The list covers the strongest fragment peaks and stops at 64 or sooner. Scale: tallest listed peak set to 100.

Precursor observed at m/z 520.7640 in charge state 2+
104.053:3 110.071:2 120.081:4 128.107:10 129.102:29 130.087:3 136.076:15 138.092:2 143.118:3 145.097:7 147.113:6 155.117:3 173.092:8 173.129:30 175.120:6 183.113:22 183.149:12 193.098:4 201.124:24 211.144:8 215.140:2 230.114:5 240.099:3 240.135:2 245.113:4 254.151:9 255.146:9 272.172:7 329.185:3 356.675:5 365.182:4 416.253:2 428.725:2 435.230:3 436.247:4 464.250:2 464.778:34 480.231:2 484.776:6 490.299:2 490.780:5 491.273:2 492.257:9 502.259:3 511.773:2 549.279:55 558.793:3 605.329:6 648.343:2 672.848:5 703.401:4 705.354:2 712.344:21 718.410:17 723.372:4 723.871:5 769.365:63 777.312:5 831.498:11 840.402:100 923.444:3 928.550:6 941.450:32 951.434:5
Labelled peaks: 175.12 is y1 +R, 272.17 is y2 +P, 492.26 is y4 +GY, 549.28 is y5 +G, 712.34 is y6 +Y, 356.68 is y6²⁺, 840.40 is y8 +AG, 941.45 is y9 +T, 201.12 is b2 +VT, 329.19 is b4 +AG, 255.15 is y2-NH3, 923.44 is y9-H2O, 183.11 is b2-H2O, 254.15 is b3-H2O, 173.13 is a2, 145.10 is internal-TA-CO, 173.09 is internal-TA, 230.11 is internal-TAG, 136.08 is immonium Y
Sequence: VTAGYGGYPR (prob. 99%)
Mods: none; Mass error: +4.6 ppm; Explained intensity: 54%; Bonds covered: 7 of 9; Protein: Large ribosomal subunit protein eL42 (rpl44e, Q6LWK0); Residues: 43-52; Protein's organism: Methanococcus maripaludis

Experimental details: The study's record names Nitratidesulfovibrio vulgaris str. Hildenborough and Methanococcus maripaludis S2. Experimental condition: treatment: monoculture; material: whole cells; medium: CCMA medium, anaerobic, 37 °C; time: stationary phase. Enzymatic digestion was performed using trypsin. Acquired on Orbitrap Exploris 480 with HCD.